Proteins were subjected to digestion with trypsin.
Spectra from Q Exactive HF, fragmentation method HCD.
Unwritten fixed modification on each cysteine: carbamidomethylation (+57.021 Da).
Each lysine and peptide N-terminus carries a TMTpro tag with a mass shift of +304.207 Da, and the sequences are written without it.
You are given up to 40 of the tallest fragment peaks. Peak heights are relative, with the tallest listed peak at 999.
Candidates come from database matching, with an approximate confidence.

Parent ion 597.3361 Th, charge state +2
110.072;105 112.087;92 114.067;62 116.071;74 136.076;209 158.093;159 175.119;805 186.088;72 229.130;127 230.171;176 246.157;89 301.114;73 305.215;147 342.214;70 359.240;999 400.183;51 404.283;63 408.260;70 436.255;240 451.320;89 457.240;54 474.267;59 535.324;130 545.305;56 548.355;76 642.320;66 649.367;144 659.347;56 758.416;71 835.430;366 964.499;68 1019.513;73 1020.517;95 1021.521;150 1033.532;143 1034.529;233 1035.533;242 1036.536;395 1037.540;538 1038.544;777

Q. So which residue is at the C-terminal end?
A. Arginine, written R.

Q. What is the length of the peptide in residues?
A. 8 amino acid residues.

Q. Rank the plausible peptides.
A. MVNADLAR
How sure: high

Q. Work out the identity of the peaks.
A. 112.09 immonium R-NH3 | 158.09 y1-NH3 | 175.12 y1 | 186.09 NA internal | 229.13 y2-NH3 | 246.16 y2 | 301.11 NAD internal | 305.22 tag ion | 342.21 y3-NH3 | 359.24 y3 | 400.18 VNAD internal | 408.26 a1 | 436.26 b1 | 457.24 y4-NH3 | 474.27 y4 | 535.32 b2 | 545.31 y5 | 642.32 y6-NH3 | 649.37 b3 | 659.35 y6 | 758.42 y7 | 835.43 b5

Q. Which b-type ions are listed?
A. b1, b2, b3 and b5.

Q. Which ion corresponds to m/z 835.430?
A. m/z: 835.430 | Ion: b5 | Description: the first 5 residues (MVNAD), charge 1+

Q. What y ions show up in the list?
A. y1, y2, y3, y4, y5, y6 and y7.